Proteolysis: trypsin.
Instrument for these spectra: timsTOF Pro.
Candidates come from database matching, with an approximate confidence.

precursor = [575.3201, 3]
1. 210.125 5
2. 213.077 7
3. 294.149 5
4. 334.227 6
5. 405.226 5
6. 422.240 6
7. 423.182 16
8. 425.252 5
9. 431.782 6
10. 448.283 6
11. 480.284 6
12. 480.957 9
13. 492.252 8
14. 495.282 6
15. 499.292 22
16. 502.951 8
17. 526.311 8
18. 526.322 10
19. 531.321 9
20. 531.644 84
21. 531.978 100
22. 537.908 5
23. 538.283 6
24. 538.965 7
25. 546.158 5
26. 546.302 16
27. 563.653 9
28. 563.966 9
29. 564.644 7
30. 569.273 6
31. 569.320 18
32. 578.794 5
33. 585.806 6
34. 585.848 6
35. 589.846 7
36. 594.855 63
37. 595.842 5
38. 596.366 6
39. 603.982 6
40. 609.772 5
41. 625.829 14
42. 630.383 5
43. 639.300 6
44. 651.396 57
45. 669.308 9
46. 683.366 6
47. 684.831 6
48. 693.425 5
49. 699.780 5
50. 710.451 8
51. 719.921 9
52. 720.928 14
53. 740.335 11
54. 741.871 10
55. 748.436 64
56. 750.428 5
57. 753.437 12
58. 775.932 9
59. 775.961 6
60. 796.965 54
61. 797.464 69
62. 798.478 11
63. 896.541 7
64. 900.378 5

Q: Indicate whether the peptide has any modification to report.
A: No modifications to list.

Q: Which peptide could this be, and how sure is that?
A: MPGHIHRPGPIGIVSR
Match confidence: very high

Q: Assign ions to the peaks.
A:
int PGHI: 405.226
int PGPIG: 422.240
b4: 423.182
y13(3+): 480.284
b9(2+): 492.252
y14(3+): 499.292
y10(2+): 526.322
y5: 531.321
y15(3+): 531.644
y15(3+) 13C: 531.978
parent-18(3+): 569.320
y11-18(2+): 585.848
y11(2+): 594.855
b12(2+): 625.829
y12(2+): 651.396
y13(2+): 719.921
y14(2+): 748.436
y15(2+): 796.965
y15(2+) 13C: 797.464
y8: 798.478